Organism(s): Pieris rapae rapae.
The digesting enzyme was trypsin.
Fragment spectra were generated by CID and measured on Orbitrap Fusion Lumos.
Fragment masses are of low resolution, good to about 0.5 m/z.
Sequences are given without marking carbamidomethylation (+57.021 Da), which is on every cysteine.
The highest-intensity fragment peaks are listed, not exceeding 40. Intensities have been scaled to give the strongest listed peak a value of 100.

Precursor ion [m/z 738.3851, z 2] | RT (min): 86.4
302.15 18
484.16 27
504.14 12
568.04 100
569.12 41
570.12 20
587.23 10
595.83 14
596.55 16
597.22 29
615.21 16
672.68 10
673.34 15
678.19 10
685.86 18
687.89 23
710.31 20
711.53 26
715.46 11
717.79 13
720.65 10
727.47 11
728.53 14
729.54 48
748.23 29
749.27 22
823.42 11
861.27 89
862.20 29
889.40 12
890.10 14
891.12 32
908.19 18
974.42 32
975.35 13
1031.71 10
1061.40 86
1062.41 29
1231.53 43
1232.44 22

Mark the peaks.
504.14 [y4]; 748.23 [y6]; 861.27 [y7]; 974.42 [y8]; 1061.40 [y9]; 1231.53 [y11]; 672.68 [y12++]; 302.15 [b3]; 615.21 [b6]; 484.16 [b5-H2O]; 597.22 [b6-H2O]; 710.31 [b7-H2O]; 587.23 [a6]; 729.54 [precursor-H2O++]; 862.20 [y7 M+1]; 975.35 [y8 M+1]; 1062.41 [y9 M+1]; 1232.44 [y11 M+1]

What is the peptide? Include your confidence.
- MLGISLIDEEVEK - firm

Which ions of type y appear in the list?
y4, y6, y7, y8, y9, y11 and y12.

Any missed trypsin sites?
No.